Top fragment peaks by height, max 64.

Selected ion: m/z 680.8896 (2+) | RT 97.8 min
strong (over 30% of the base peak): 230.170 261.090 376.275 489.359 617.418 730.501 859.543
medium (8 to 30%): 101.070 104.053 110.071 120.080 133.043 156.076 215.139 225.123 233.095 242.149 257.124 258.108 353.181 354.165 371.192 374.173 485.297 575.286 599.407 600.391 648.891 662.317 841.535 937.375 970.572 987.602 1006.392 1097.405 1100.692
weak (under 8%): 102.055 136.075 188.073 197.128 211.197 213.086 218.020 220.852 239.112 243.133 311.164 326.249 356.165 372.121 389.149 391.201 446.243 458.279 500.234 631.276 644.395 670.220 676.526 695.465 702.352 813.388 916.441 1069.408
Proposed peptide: MEIQEIQLK[+229.1629]
How sure: 50%
Not ruled out: MELQEIQLK[+229.1629] - 50%
Mass alone cannot separate the I and L versions.
Marked peaks for the first candidate:
y1 376.275
y2 489.359
y3 617.418
y4 730.501
y5 859.543
y6 987.602
y7 1100.692
b2 261.090
b3 374.173
b5 631.276
y3-18 599.407
y3-17 600.391
y5-18 841.535
y6-17 970.572
y6-18(2+) 485.297
b3-18 356.165
a2 233.095
EI-28 internal 215.139
EI-18 internal 225.123
IQ internal 242.149
EI internal 243.133
QE internal 258.108
EIQ-18 internal 353.181
EIQ internal 371.192
EIQE internal 500.234
Imm-Q 101.070
Imm-E 102.055
Imm-M 104.053
cleaved tag 230.170

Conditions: Material from Felis catus was analysed. Recorded for this sample: material: kidney cortex. For digestion, trypsin was used. Acquisition instrument: Orbitrap Fusion Lumos.